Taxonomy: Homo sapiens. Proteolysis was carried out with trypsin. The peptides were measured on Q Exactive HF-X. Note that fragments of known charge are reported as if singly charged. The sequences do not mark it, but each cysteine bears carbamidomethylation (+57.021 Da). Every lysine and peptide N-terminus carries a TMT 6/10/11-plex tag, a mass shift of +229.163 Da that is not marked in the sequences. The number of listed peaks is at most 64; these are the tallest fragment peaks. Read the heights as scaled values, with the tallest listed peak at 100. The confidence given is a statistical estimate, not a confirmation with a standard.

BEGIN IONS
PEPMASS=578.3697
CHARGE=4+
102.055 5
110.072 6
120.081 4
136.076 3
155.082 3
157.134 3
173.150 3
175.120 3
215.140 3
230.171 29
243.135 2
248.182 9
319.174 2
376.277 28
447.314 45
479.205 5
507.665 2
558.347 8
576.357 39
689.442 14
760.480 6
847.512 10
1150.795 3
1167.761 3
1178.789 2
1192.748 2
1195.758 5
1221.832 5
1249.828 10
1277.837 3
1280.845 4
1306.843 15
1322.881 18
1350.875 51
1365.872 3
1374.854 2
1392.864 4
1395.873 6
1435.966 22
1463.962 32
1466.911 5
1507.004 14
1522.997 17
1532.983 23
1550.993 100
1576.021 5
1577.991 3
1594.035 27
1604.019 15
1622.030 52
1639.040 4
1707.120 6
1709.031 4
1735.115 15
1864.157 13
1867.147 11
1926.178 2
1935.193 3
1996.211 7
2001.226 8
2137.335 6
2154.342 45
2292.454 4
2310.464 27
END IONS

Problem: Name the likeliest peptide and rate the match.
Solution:
#1 SKFKATISALEAK 99%

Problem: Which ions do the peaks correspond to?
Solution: 376.28 -> y1 | 447.31 -> y2 | 576.36 -> y3 | 689.44 -> y4 | 760.48 -> y5 | 847.51 -> y6 | 1178.79 -> b4 | 1249.83 -> b5 | 1350.88 -> b6 | 1463.96 -> b7 | 1550.99 -> b8 | 1622.03 -> b9 | 1735.12 -> b10 | 1864.16 -> b11 | 1935.19 -> b12 | 558.35 -> y3-18 | 1532.98 -> b8-18 | 1604.02 -> b9-18 | 1150.80 -> a4 | 1221.83 -> a5 | 1322.88 -> a6 | 1435.97 -> a7 | 1523.00 -> a8 | 1594.04 -> a9 | 1707.12 -> a10 | 2310.46 -> precursor | 215.14 -> internal TI | 243.14 -> internal LE | 102.06 -> E immonium | 120.08 -> F immonium | 230.17 -> intact tag

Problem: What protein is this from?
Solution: Myosin-10 (MYH10, P35580), residues 1810 to 1822.

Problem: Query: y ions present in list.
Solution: y1, y2, y3, y4, y5 and y6.

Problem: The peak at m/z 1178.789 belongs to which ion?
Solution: At m/z 1178.789: b4, corresponding to the first 4 residues (SKFK), charge 1+.

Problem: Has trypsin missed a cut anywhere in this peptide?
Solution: Yes; the enzyme missed 2, after K2 and K4.